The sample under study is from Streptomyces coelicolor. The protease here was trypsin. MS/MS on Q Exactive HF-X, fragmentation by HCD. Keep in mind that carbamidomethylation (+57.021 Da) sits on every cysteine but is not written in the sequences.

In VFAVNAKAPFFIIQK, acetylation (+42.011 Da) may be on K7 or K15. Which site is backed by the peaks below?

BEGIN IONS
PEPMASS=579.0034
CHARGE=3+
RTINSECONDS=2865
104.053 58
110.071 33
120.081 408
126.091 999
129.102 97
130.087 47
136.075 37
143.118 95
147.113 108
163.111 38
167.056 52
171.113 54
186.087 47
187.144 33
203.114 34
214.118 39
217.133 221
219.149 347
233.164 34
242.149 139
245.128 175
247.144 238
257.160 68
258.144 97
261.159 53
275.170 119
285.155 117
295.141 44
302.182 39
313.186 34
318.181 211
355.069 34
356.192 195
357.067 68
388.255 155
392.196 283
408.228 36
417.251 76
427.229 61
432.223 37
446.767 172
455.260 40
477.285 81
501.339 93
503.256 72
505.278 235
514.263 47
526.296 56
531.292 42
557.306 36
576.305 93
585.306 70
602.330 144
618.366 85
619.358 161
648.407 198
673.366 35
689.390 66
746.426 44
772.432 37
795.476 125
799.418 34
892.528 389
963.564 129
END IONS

Ion(s) y7^2 at 446.767, y5 at 648.407 and y7 at 892.528: match for K7, no match for K15. K7 bears the modification, and the peptide is VFAVNAK[Acetyl]APFFIIQK.

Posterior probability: 99%
Fragment matches:
* 147.113 = y1
* 275.170 = y2
* 388.255 = y3
* 501.339 = y4
* 648.407 = y5
* 795.476 = y6
* 892.528 = y7
* 446.767 = y7^2
* 963.564 = y8
* 247.144 = b2
* 318.181 = b3
* 417.251 = b4
* 531.292 = b5
* 602.330 = b6
* 772.432 = b7
* 129.102 = y1-H2O
* 130.087 = y1-NH3
* 257.160 = y2-H2O
* 258.144 = y2-NH3
* 514.263 = b5-NH3
* 585.306 = b6-NH3
* 219.149 = a2
* 171.113 = int AV
* 186.087 = int NA
* 214.118 = int VN
* 217.133 = int PF-CO
* 233.164 = int FI-CO
* 242.149 = int AK[Acetyl]
* 245.128 = int PF
* 261.159 = int FI
* 285.155 = int AVN
* 295.141 = int FF
* 313.186 = int AK[Acetyl]A
* 356.192 = int NAK[Acetyl]
* 392.196 = int PFF
* 408.228 = int FFI
* 427.229 = int NAK[Acetyl]A
* 432.223 = int FAVN
* 455.260 = int VNAK[Acetyl]
* 505.278 = int PFFI
* 618.366 = int PFFII
* 746.426 = int PFFIIQ
* 120.081 = imm F
* 126.091 = imm K(ac)-NH3
* 143.118 = imm K(ac)